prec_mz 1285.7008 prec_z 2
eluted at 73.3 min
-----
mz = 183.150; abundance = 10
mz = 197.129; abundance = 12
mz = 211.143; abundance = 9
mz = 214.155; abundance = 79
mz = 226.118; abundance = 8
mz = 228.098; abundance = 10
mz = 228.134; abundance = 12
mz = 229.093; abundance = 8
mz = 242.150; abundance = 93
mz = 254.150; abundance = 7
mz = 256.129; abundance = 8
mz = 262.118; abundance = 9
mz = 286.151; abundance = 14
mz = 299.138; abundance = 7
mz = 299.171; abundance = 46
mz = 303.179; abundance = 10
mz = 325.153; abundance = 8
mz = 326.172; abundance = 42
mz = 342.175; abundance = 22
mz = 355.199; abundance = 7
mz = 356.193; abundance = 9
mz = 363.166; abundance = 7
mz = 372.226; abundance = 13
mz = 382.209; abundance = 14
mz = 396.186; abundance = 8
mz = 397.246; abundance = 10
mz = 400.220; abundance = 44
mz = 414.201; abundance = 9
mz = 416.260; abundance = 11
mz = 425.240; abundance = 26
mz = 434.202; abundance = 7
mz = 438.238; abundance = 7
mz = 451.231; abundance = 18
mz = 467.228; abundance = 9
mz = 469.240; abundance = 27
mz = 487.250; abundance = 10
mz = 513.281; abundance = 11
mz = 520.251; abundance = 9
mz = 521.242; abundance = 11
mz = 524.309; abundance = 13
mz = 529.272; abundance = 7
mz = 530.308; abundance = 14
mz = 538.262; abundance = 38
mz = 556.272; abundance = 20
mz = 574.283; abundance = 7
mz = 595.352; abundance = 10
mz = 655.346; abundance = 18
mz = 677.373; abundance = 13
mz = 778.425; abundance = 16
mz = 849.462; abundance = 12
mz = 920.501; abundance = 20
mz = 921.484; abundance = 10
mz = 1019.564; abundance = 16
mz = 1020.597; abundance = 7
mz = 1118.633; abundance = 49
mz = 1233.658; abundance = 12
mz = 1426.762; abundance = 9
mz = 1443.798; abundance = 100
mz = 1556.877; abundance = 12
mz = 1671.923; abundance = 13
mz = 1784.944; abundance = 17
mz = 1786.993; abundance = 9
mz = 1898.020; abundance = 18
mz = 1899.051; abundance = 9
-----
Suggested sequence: (+57.02)-LAGTSSVINNLPLDVVAATFNLQR (prob. 75%)
Observed mass: 2569.387 Da
Peak annotations: 183.15 (int. LP-CO), 211.14 (int. LP), 214.16 (a2), 228.13 (int. IN), 229.09 (int. NN), 242.15 (b2), 262.12 (int. FN), 286.15 (y2-NH3), 299.17 (b3), 303.18 (y2), 326.17 (int. PLD), 342.18 (int. INN), 356.19 (int. NLQ), 363.17 (int. TFN), 372.23 (a4), 382.21 (b4-H2O), 400.22 (b4), 416.26 (y3), 425.24 (int. PLDV), 434.20 (int. ATFN), 469.24 (b5-H2O), 487.25 (b5), 513.28 (y4-NH3), 524.31 (int. PLDVV), 530.31 (y4), 556.27 (b6-H2O), 574.28 (b6), 655.35 (b7-H2O), 677.37 (y5), 778.43 (y6), 849.46 (y7), 920.50 (y8), 1019.56 (y9), 1118.63 (y10), 1233.66 (y11), 1426.76 (y13-NH3), 1443.80 (y13), 1556.88 (y14), 1784.94 (y16)

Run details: The protease used was trypsin. The experiment used HCD for fragmentation.